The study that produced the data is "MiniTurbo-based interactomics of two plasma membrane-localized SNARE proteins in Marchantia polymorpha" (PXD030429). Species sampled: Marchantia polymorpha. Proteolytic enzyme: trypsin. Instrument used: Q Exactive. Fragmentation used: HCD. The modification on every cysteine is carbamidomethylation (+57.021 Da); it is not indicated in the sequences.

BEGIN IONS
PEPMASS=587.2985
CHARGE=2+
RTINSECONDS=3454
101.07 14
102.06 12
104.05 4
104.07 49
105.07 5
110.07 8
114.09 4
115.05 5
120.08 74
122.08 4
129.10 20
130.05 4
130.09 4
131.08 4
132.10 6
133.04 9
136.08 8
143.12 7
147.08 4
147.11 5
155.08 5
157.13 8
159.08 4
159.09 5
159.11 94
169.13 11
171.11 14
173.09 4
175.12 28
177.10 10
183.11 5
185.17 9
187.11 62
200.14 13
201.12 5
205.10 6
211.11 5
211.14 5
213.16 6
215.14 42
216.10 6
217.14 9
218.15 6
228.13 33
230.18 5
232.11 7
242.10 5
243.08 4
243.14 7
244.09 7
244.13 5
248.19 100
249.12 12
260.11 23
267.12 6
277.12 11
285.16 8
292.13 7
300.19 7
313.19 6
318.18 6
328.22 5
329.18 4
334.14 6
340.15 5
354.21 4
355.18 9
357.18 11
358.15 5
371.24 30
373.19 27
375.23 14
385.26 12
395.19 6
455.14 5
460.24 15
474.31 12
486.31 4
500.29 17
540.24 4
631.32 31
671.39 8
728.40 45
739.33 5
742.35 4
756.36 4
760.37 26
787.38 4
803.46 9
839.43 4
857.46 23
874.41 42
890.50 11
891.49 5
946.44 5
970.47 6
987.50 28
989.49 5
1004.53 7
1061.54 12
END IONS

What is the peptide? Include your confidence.
1. SVLNEMEPVR (almost certain)

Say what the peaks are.
m/z 159.11: a2+
m/z 187.11: b2+
m/z 874.41: y7+
m/z 631.32: y5+
m/z 371.24: y3+
m/z 175.12: y1+
m/z 987.50: y8+
m/z 760.37: y6+
m/z 500.29: y4+
m/z 102.06: immonium E
m/z 357.18: int(LNE)
m/z 300.19: b3+
m/z 970.47: y8-NH3+
m/z 354.21: y3-NH3+
m/z 742.35: y6-H2O+
m/z 104.05: immonium M

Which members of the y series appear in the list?
y1, y3, y4, y5, y6, y7 and y8.

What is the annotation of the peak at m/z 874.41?
The peak at m/z 874.41 is y7+: the last 7 residues (NEMEPVR), charge 1+.

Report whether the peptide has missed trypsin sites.
The peptide contains none.